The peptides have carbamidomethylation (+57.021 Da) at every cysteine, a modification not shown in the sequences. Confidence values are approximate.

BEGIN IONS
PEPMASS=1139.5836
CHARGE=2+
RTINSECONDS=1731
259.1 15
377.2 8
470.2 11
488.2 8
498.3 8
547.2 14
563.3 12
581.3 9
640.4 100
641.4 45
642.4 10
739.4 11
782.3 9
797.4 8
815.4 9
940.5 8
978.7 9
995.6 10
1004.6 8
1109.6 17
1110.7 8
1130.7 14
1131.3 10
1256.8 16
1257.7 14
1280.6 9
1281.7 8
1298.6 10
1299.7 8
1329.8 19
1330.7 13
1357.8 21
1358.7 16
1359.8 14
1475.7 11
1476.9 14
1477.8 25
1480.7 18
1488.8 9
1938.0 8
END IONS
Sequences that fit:
#1 EVGIVTDSNFGESKPLIDTTR [good]
Modified residues: none
Explained intensity: 21%
Cleavages seen: 5 of 20
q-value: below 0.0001
Taxon: Nitrosopumilus maritimus
Observed mass: 2277.153 Da
Ion assignments:
y13	1477.8
y2-NH3	259.1
parent-H2O++	1130.7
a5	470.2
y13++	739.4
b6-H2O	581.3
y7	815.4
y7-H2O	797.4
y17++	940.5
y3	377.2
b5	498.3

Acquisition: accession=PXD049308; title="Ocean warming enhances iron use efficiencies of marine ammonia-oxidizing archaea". In terms of species, the sample is from Nitrosopumilus maritimus SCM1. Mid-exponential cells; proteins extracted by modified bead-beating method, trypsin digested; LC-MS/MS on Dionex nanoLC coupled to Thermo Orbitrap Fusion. Recorded for this sample: strain: SCM1; material: whole cells; medium: trace metal clean medium with 1 mM ammonia. Digested with trypsin. The mass spectrometer used for acquisition was Orbitrap Fusion. Fragment tolerance: 0.5 m/z.